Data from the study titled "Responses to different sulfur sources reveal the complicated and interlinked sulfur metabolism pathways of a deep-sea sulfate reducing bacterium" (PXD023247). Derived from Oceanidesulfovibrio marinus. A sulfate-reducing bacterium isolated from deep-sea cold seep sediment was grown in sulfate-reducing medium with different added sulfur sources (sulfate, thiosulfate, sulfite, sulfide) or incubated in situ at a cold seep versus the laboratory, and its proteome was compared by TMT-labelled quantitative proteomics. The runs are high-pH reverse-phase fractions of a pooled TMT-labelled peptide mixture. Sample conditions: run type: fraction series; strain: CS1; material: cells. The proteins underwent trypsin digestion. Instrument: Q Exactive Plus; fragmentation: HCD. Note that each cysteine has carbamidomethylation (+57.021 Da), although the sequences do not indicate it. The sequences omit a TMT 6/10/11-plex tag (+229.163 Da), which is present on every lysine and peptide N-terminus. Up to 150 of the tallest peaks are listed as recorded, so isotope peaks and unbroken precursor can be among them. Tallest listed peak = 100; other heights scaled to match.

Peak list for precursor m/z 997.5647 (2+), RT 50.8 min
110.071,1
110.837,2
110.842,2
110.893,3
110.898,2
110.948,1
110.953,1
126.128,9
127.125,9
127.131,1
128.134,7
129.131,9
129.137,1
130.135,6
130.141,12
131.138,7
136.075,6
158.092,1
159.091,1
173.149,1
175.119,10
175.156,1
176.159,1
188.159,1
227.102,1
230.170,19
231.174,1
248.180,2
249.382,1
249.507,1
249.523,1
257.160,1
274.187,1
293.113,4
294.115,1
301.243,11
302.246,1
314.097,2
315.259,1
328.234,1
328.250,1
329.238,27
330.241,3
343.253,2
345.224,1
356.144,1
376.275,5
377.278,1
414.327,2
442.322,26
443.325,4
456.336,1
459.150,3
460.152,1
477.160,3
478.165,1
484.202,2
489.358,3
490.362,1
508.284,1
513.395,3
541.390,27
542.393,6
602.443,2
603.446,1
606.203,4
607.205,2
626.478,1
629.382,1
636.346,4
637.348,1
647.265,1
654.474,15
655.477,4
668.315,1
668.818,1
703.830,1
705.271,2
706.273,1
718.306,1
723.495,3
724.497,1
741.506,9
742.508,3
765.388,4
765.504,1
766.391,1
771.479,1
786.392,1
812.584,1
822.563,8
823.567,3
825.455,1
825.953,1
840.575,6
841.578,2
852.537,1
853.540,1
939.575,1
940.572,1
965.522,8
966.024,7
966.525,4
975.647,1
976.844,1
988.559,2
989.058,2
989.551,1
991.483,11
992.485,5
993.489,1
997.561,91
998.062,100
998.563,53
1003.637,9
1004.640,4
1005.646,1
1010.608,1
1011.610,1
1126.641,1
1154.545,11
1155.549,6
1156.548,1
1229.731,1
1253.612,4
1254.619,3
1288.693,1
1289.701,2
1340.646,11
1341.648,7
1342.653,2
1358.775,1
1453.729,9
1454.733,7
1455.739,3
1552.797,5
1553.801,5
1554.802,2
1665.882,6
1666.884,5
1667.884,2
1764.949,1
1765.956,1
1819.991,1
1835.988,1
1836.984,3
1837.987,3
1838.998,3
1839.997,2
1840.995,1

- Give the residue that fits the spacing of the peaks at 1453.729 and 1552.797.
  The match is valine (V): gap 99.068, residue mass 99.068.

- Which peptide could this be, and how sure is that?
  {"VLVLSVYPEEQYAVR": "secure"}

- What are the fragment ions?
  126.128: reporter ion
127.125: reporter ion
127.131: reporter ion
128.134: reporter ion
129.131: reporter ion
129.137: reporter ion
130.135: reporter ion
130.141: reporter ion
131.138: reporter ion
136.075: immonium Y
158.092: y1-NH3
175.119: y1
227.102: internal PE
230.170: intact tag
231.174: intact tag iso1
257.160: y2-NH3
274.187: y2
301.243: a1
302.246: a1 iso1
329.238: b1
330.241: b1 iso1
345.224: y3
356.144: internal PEE
414.327: a2
442.322: b2
443.325: b2 iso1
484.202: internal PEEQ
508.284: y4
513.395: a3
541.390: b3
542.393: b3 iso1
626.478: a4
636.346: y5
637.348: y5 iso1
647.265: internal PEEQY
654.474: b4
655.477: b4 iso1
718.306: internal PEEQYA
723.495: b5-H2O
724.497: b5-H2O iso1
741.506: b5
742.508: b5 iso1
765.388: y6
766.391: y6 iso1
812.584: a6
822.563: b6-H2O
823.567: b6-H2O iso1
840.575: b6
841.578: b6 iso1
975.647: a7
988.559: parent-H2O 2+
989.058: parent-H2O 2+ iso1
989.551: parent-H2O 2+ iso2
991.483: y8
992.485: y8 iso1
993.489: y8 iso2
997.561: parent 2+
998.062: parent 2+ iso1
998.563: parent 2+ iso2
1003.637: b7
1004.640: b7 iso1
1005.646: b7 iso2
1154.545: y9
1155.549: y9 iso1
1156.548: y9 iso2
1229.731: b9
1253.612: y10
1254.619: y10 iso1
1340.646: y11
1341.648: y11 iso1
1342.653: y11 iso2
1358.775: b10
1453.729: y12
1454.733: y12 iso1
1455.739: y12 iso2
1552.797: y13
1553.801: y13 iso1
1554.802: y13 iso2
1665.882: y14
1666.884: y14 iso1
1667.884: y14 iso2
1819.991: b14

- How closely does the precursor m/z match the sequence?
  Error +3.1 ppm vs. calculated m/z 997.5616.